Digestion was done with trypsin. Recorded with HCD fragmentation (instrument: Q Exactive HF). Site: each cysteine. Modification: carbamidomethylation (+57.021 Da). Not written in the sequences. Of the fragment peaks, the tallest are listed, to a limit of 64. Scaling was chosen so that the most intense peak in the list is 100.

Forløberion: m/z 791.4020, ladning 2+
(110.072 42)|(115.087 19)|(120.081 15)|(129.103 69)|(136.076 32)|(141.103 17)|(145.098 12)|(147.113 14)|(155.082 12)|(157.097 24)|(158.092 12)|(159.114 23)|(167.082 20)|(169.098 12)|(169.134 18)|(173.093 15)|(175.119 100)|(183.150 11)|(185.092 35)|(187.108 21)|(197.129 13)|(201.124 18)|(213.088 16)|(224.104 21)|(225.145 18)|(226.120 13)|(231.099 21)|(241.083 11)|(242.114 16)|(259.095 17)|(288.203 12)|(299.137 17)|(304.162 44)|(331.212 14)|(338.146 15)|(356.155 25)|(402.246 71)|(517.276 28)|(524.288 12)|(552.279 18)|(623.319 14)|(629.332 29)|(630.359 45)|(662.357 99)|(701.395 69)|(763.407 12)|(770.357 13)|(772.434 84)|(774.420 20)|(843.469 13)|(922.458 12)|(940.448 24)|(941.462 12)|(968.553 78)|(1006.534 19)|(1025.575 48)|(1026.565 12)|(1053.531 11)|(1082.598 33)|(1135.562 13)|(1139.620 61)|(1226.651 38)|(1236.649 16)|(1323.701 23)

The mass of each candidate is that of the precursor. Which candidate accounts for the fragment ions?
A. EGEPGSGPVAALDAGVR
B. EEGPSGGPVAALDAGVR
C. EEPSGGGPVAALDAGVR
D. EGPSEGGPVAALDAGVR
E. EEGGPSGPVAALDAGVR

C, which is EEPSGGGPVAALDAGVR. How many b and y ions match? 9 for A, 13 for B, 15 for C, 10 for D and 12 for E.

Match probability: 99%
Explained peaks:
ion	m/z
y1	175.119
y3	331.212
y4	402.246
y5	517.276
y6	630.359
y7	701.395
y8	772.434
y10	968.553
y11	1025.575
y12	1082.598
y13	1139.620
y14	1226.651
y15	1323.701
y15++	662.357
b2	259.095
y1-NH3	158.092
b2-H2O	241.083
a2	231.099
int(GV-CO)	129.103
int(GP)	155.082
int(GV)	157.097
int(PS-H2O)	167.082
int(PV-CO)	169.134
int(PS)	185.092
int(PV)	197.129
int(PSG-H2O)	224.104
int(PSG)	242.114
int(PSGG)	299.137
int(PSGGG)	356.155